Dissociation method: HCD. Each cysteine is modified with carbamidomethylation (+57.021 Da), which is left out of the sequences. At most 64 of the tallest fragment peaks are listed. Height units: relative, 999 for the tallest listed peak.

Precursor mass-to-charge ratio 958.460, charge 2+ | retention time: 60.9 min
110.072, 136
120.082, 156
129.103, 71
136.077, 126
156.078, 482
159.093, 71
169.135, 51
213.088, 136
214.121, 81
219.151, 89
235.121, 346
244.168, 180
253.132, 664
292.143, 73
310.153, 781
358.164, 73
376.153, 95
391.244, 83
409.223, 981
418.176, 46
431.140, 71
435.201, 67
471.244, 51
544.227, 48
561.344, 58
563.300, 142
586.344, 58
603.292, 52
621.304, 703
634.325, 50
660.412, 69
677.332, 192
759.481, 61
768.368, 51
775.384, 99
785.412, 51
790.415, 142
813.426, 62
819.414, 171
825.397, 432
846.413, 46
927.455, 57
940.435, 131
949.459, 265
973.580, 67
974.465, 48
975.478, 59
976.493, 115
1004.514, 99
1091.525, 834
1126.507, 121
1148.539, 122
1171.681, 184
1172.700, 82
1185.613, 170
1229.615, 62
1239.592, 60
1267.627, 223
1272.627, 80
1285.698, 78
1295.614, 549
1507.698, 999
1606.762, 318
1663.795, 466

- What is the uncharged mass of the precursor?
  1914.905 Da, the result of (m/z minus 1.00728) times 2.

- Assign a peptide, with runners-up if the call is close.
  YDRLEIWDGFPDVGPH, probability 99%

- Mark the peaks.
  {"110.072": "immonium H", "120.082": "immonium F", "136.077": "immonium Y", "156.078": "y1", "159.093": "immonium W", "213.088": "int(PD)", "235.121": "y2-H2O", "253.132": "y2", "292.143": "y3-H2O", "310.153": "y3", "409.223": "y4", "418.176": "b3-NH3", "435.201": "b3", "603.292": "y6-H2O", "621.304": "y6", "677.332": "b5", "768.368": "y7", "790.415": "b6", "819.414": "y14++", "825.397": "y8", "949.459": "parent-H2O++", "976.493": "b7", "1091.525": "b8", "1126.507": "y10", "1148.539": "b9", "1239.592": "y11", "1267.627": "a10", "1295.614": "b10", "1507.698": "b12", "1606.762": "b13", "1663.795": "b14"}